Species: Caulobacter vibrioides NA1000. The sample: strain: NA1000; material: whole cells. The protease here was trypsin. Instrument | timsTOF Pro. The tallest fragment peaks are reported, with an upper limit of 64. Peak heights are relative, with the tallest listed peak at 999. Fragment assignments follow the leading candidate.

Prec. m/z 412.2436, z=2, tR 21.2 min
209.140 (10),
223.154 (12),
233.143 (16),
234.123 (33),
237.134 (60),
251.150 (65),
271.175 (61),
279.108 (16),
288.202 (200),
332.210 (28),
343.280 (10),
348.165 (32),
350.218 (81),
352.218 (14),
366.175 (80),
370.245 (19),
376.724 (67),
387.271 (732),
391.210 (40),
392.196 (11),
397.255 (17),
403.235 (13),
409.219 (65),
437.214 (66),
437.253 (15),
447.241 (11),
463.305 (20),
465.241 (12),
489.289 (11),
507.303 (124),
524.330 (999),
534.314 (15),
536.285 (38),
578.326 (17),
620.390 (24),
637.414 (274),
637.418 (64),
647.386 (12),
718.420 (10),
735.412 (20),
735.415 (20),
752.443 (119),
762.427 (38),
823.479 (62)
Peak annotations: 288.202 (y_2 +IR), 387.271 (y_3 +V), 524.330 (y_4 +H), 637.414 (y_5 +L), 752.443 (y_6 +D), 376.724 (y_6^2), 437.214 (b_4), 536.285 (b_5 +V), 271.175 (y_2-NH3), 370.245 (y_3-NH3), 507.303 (y_4-NH3), 620.390 (y_5-NH3), 735.415 (y_6-NH3), 409.219 (a_4), 403.235 (precursor-H2O^2), 823.479 (precursor), 209.140 (int HV-CO), 223.154 (int LH-CO), 237.134 (int HV), 251.150 (int LH), 350.218 (int LHV), 366.175 (int DLH), 463.305 (int LHVI)
What it could be:
1) ADLHVIR - 99%
PTMs: none
Molecular formula: C36H62N12O10
Monoisotopic mass: 822.4712 Da
Mass error: +1.8 ppm
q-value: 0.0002
Protein: Polyferredoxin protein fixG (fixG, A0A0H3C861)
Location: 381-387
Taxon: Caulobacter vibrioides
Neutral mass: 822.473 Da